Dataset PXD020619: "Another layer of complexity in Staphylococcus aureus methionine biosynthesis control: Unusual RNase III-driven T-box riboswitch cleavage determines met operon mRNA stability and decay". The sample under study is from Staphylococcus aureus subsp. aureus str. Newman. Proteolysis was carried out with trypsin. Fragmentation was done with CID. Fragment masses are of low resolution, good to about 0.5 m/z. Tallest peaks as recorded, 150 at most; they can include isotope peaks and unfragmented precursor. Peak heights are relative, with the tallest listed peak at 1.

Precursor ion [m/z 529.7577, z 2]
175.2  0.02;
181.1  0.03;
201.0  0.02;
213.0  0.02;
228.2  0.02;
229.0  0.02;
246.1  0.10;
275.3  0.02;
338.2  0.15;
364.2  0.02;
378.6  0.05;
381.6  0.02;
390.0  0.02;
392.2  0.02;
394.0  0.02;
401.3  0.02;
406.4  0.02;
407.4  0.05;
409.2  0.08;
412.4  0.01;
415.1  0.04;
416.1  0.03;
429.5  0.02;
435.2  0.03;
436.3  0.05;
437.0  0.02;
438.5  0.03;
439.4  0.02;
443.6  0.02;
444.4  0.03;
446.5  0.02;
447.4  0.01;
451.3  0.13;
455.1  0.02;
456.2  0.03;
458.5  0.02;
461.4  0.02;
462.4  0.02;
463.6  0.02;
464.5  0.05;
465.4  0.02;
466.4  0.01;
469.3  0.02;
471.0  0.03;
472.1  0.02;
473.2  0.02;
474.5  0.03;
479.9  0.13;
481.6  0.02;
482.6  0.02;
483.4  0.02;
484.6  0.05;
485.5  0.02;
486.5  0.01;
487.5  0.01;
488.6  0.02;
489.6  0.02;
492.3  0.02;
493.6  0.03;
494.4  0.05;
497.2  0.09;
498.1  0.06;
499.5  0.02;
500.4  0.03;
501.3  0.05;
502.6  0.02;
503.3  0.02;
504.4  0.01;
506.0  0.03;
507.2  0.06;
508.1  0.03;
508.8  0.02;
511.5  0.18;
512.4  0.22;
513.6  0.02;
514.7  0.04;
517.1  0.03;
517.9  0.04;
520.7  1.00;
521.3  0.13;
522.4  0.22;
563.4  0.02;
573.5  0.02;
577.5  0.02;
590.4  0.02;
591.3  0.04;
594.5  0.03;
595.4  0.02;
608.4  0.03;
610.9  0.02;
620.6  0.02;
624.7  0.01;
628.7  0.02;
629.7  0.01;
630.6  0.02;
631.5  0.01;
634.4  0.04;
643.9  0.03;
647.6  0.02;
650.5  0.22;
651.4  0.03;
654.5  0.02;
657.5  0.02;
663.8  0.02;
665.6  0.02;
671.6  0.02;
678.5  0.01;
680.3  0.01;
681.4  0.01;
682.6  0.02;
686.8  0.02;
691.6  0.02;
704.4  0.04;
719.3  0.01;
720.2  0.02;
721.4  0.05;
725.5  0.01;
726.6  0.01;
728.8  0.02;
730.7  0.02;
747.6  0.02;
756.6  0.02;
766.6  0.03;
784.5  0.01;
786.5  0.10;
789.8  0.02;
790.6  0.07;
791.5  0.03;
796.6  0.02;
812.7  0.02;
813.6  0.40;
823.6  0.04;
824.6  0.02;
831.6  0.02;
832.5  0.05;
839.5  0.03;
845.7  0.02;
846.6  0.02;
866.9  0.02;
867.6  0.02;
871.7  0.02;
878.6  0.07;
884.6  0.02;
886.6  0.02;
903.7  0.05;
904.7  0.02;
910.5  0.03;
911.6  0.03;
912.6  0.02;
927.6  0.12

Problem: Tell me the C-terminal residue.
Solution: Arginine, symbol R.

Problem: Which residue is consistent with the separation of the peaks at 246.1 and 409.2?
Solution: A gap of 163.1 fits tyrosine (Y), residue mass 163.1.

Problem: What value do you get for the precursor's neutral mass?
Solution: Subtract 1.00728 from the m/z and multiply the result by 2: 1057.501 Da.

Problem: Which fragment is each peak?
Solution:
mz,ion
175.2,y1
338.2,y2
451.3,y3
522.4,y4
650.5,y5
813.6,y6
927.6,y7
246.1,b2
409.2,b3
608.4,b5
721.4,b6
229.0,b2-NH3
591.3,b5-NH3
704.4,b6-NH3
520.7,precursor-H2O(2+)
651.4,y5 13C

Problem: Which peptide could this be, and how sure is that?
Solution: {"MNYQALYR": "99%"}

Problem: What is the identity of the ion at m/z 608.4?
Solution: That peak, m/z 608.4, is b5: the first 5 residues (MNYQA), charge 1+.

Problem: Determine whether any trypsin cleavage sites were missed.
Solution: No, none.